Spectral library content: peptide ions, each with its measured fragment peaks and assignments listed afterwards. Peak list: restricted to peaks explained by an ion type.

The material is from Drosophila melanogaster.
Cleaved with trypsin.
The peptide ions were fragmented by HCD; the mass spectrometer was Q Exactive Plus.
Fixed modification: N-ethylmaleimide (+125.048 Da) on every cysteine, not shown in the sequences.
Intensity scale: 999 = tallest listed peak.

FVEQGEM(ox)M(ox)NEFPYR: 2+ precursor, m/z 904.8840
175.119 148 y1
187.071 35 internal GE
219.149 504 a2
229.118 36 internal VE
240.098 82 internal EQ-H2O
247.144 344 b2
258.109 75 internal EQ
297.119 44 internal EQG-H2O
315.130 22 internal EQG
338.182 59 y2
376.187 122 b3
435.235 999 y3
504.246 44 b4
560.235 31 y8++
582.304 353 y4
685.297 27 y11-CH4SO++
708.290 96 y11-H2O++
711.347 90 y5
717.295 72 y11++
781.815 42 y12++
825.390 115 y6
908.422 39 y7-CH4SO
972.424 94 y7
1055.458 99 y8-CH4SO
1119.457 107 y8
1163.470 25 b10-CH4SO
1184.510 45 y9-CH4SO
1241.526 233 y10-CH4SO
1248.499 40 y9
1305.523 289 y10
1357.515 23 b11-NH3
1369.583 73 y11-CH4SO
1374.535 28 b11
1433.581 73 y11
1498.626 68 y12-CH4SO
1544.619 26 y12-H2O
1545.617 26 y12-H2O iso1
1562.621 83 y12
Estimated confidence: confident, 99%

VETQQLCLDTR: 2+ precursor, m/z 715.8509
101.071 156 Imm-Q
102.056 71 Imm-E
175.119 161 y1
201.124 619 a2
211.108 45 b2-H2O
212.103 67 internal TQ-H2O
229.118 658 b2
230.113 399 internal TQ
276.167 999 y2
312.155 107 b3-H2O
330.165 151 b3
358.173 185 internal TQQ
391.193 190 y3
440.214 89 b4-H2O
471.257 42 internal TQQL
504.277 174 y4
542.267 119 y8-H2O++
586.283 54 b5
592.791 47 y9-H2O++
593.283 102 y9-NH3++
601.795 90 y9++
699.368 42 b6
706.845 120 precursor-H2O++
732.335 726 y5
845.419 695 y6
955.467 94 y7-H2O
956.449 149 y7-NH3
973.477 836 y7
1084.502 71 y8-NH3
1101.536 239 y8
1202.584 517 y9
1313.624 57 y10-H2O
1331.616 70 y10
Estimated confidence: confident, 99%

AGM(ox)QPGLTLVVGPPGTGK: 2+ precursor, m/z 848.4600
129.102 466 y1-H2O
147.113 153 y1
276.102 448 b3
340.163 98 b4-CH4SO
404.160 276 b4
556.310 332 y6
613.331 637 y7
671.318 112 b7
701.908 129 y15-H2O++
712.400 321 y8
811.467 191 y9
924.551 169 y10
1025.603 250 y11
1195.708 104 y13
1292.758 999 y14
Estimated confidence: confident, 99%

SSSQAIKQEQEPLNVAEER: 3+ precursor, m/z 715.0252
175.071 106 b2
175.119 117 y1
183.149 104 internal PL-CO
211.144 64 internal PL
216.098 124 internal SQ
244.093 93 b3-H2O
258.109 51 internal QE
287.136 43 y2-NH3
304.162 110 y2
325.187 72 internal PLN
390.164 35 b4
433.206 59 y3
443.188 45 b5-H2O
461.199 114 b5
464.249 498 y8++
504.241 276 y4
514.263 72 internal KQEQ
574.282 67 b6
603.308 168 y5
608.794 79 b11++
717.353 379 y6
785.396 133 y13++
830.439 195 b8
841.938 81 y14++
868.942 52 y15-NH3++
877.459 91 y15++
910.462 46 y8-NH3
927.490 999 y8
959.476 76 b9
985.004 95 y17++
1056.529 152 y9
1087.537 76 b10
1184.592 54 y10
1216.578 134 b11
Estimated confidence: confident, 99%

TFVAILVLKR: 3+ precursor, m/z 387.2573
84.081 33 Imm-K-NH3
86.097 494 Imm-L/I
120.081 336 Imm-F
143.118 125 internal VA-CO
157.134 107 internal AI-CO
171.113 172 internal VA
175.119 189 y1
185.129 73 internal AI
185.165 24 internal LV-CO
199.181 66 internal IL-CO
208.653 15 y3++
213.160 19 internal LV
219.149 106 internal FV-CO
221.129 999 a2
227.175 47 internal IL
231.113 14 b2-H2O
247.144 57 internal FV
249.123 202 b2
258.187 25 y4++
284.197 99 internal VAI
298.213 35 internal AIL
303.214 46 y2
314.729 128 y5++
318.182 28 internal FVA
330.180 17 b3-H2O
348.191 15 b3
371.271 178 y6++
397.281 36 internal VAIL
406.790 228 y7++
416.298 187 y3
419.229 14 b4
456.324 274 y8++
515.367 289 y4
529.858 23 y9++
628.451 393 y5
741.535 186 y6
812.571 172 y7
Estimated confidence: confident, 99%

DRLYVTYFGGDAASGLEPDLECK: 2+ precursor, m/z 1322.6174
213.087 46 internal PD
255.109 26 b2-NH3
272.135 33 b2
326.171 34 internal PDL
357.159 30 y2-H2O
375.170 480 y2
455.214 108 internal LEPD
486.202 117 y3-H2O
504.213 145 y3
548.283 42 b4
617.297 360 y4
647.352 120 b5
683.268 56 internal PDLEC
748.400 63 b6
811.363 58 y6-H2O
829.376 999 y6
911.464 86 b7
940.405 75 y7-H2O
958.420 159 y7
1058.531 145 b8
1071.493 37 y8
1115.551 32 b9
1128.526 121 y9
1172.572 43 b10
1215.548 108 y10
1249.556 31 b22++
1265.102 270 y22++
1286.594 60 y11
1287.599 410 b11
1313.614 145 precursor-H2O++
1357.630 240 y12
1429.681 122 b13
1516.704 101 b14
1529.677 27 y14
1573.729 44 b15
1586.707 97 y15
1658.815 51 a16
1686.812 184 b16
1733.771 51 y16
1787.865 81 a17
1815.856 734 b17
1896.830 32 y17
1912.915 29 b18
1997.866 69 y18
2027.934 202 b19
2141.024 81 b20
2270.071 147 b21
Estimated confidence: confident, 99%